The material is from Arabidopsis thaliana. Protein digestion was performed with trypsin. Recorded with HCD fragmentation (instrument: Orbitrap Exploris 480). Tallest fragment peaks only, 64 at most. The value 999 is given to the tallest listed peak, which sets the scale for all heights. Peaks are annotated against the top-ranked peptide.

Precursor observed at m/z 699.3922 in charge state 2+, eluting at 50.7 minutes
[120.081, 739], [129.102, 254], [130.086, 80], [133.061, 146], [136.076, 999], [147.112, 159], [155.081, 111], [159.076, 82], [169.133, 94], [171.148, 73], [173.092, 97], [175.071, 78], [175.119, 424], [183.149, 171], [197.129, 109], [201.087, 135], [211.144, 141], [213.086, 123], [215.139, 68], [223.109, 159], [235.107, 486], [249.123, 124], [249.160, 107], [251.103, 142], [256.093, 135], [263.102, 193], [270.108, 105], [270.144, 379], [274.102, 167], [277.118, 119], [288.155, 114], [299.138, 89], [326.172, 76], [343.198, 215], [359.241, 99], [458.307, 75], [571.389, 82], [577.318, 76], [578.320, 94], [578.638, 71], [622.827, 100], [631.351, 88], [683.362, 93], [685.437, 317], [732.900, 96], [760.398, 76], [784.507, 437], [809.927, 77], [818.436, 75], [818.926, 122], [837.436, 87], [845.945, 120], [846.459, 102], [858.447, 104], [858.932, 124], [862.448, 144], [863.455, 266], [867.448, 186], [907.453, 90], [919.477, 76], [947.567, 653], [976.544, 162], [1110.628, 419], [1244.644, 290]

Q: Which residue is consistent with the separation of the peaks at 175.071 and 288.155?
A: The spacing comes out at 113.084. That corresponds to leucine or isoleucine (L/I), residue mass 113.084.

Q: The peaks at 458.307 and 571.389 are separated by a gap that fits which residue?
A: The separation is 113.082, consistent with leucine or isoleucine (L/I) at residue mass 113.084.

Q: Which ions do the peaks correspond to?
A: 136.076 is immonium Y | 175.071 is b2 | 175.119 is y1 | 270.144 is b3-18 | 288.155 is b3 | 359.241 is y3 | 458.307 is y4 | 571.389 is y5 | 685.437 is y6 | 784.507 is y7 | 947.567 is y8 | 1110.628 is y9

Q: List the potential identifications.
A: SSLYYVNLVAIR
Probability correct: 0.99

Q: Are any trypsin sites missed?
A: No site was missed.

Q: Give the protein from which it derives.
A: Eukaryotic aspartyl protease family protein (MOJ9.20, F4K5B9), residues 297 to 308; number of other genes with the same peptide: 2.